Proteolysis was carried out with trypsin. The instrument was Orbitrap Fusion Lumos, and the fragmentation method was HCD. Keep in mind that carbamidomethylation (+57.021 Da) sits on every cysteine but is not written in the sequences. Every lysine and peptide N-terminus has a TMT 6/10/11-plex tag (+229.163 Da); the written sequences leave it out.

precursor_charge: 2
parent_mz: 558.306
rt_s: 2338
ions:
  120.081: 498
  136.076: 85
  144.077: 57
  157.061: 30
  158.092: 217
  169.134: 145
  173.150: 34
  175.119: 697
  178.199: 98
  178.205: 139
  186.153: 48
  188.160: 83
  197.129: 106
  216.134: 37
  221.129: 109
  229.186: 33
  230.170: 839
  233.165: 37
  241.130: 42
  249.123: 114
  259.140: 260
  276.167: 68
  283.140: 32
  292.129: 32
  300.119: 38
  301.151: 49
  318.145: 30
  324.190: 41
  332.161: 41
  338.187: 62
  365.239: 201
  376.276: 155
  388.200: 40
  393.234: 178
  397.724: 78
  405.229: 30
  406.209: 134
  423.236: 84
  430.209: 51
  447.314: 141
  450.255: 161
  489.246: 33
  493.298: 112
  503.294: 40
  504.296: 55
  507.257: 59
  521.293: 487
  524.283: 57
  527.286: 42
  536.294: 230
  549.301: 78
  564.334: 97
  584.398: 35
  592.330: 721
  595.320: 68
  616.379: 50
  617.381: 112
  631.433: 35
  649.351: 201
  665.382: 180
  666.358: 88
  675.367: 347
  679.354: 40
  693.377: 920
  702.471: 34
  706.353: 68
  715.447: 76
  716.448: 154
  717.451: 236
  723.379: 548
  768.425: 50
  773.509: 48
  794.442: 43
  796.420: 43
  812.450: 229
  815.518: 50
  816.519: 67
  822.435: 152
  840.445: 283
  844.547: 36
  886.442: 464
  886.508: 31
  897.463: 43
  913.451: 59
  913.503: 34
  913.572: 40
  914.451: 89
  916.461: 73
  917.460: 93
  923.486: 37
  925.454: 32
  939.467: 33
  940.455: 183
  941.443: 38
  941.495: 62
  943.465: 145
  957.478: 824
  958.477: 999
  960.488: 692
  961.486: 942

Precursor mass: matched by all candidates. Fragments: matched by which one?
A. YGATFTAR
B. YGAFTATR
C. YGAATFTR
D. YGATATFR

The peptide is YGAATFTR (C). Count of matched b and y ions: 8 for A, 10 for B, 14 for C and 10 for D.

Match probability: 99%
Assignments:
- 175.119: y1
- 276.167: y2
- 423.236: y3
- 524.283: y4
- 595.320: y5
- 666.358: y6
- 723.379: y7
- 393.234: b1
- 450.255: b2
- 521.293: b3
- 592.330: b4
- 693.377: b5
- 840.445: b6
- 941.495: b7
- 158.092: y1-NH3
- 259.140: y2-NH3
- 405.229: y3-H2O
- 406.209: y3-NH3
- 507.257: y4-NH3
- 706.353: y7-NH3
- 675.367: b5-H2O
- 822.435: b6-H2O
- 923.486: b7-H2O
- 365.239: a1
- 493.298: a3
- 564.334: a4
- 665.382: a5
- 812.450: a6
- 913.503: a7
- 549.301: prec-H2O 2+
- 221.129: internal TF-CO
- 249.123: internal TF
- 301.151: internal GAAT
- 120.081: imm(F)
- 136.076: imm(Y)
- 230.170: cleaved tag